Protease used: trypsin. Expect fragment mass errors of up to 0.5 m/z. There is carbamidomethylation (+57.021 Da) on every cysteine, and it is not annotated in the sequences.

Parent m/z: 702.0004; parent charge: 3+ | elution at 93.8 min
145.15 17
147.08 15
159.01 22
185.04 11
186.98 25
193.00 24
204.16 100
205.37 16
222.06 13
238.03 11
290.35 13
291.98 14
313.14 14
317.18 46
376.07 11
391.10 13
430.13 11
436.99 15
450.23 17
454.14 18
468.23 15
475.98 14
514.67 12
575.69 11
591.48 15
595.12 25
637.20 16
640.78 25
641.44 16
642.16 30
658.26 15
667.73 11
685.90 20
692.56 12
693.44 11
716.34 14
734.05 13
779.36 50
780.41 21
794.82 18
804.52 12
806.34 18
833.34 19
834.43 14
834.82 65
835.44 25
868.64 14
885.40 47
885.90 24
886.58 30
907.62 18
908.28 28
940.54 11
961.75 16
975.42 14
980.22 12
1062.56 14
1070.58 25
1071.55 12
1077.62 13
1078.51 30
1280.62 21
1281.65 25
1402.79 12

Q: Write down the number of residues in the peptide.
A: Length: 19 residues.

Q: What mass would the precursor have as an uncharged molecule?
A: The value is 2102.979 Da, the product of (m/z − 1.00728) and 3.

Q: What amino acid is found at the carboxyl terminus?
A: Residue: lysine (K).

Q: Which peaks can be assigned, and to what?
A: 147.08 = y1 +K, 204.16 = y2 +G, 317.18 = y3 +I, 692.56 = y6 +PYD, 779.36 = y7 +S, 907.62 = y8 +K, 1070.58 = y9 +Y, 1280.62 = y11 +PL, 640.78 = y11²⁺, 834.82 = y15²⁺, 436.99 = b4, 186.98 = y2-NH3, 595.12 = y5 or a6, 806.34 = b8-H2O or y14²⁺, 885.40 = y16²⁺ or b16-H2O²⁺, 780.41 = y7 iso1, 1071.55 = y9 iso1

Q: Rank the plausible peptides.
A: DGYTGENSPLYKSPYDIGK (99%)

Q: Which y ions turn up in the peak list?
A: y1, y2, y3, y6, y7, y8, y9, y11 and y15.

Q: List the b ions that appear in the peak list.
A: b4.

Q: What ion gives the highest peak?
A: The peak at m/z 204.16 is assigned to y2, which represents the last 2 residues (GK), charge 1+.